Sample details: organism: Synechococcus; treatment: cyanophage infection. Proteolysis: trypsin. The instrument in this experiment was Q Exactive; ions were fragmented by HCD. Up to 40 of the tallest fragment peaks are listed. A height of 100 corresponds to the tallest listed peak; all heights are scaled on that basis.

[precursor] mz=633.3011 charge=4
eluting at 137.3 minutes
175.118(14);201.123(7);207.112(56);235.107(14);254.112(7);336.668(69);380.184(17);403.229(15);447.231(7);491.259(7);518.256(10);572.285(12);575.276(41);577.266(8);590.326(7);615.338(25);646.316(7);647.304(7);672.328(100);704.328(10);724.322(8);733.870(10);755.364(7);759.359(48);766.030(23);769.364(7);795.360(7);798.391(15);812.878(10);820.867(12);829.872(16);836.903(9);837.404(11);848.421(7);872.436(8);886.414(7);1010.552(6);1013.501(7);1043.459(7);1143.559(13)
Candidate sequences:
#1 AYWGLHDEASKEPSSISPGDVER (0.99)
Modified residues: none; Monoisotopic mass: 2529.1772 Da; Error: -0.8 ppm; Explained intensity: 73%; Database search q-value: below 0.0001; Precursor neutral mass: 2529.175 Da; Stretches of unproven order: A1-Y2, W3-L5, H6-A9, S10-E12, P13-S15, V21-E22
Peak assignments:
175.118 y1+
403.229 y3+
518.256 y4+
575.276 y5+
672.328 y6+
336.668 y6++
759.359 y7+
380.184 y7++
872.436 y8+
1143.559 y11+
572.285 y11++
647.304 y18+++
766.030 y21+++
235.107 b2+
1043.459 b9+
829.872 b15++
886.414 b16++
820.867 b15-H2O++
207.112 a2+
201.123 internal SI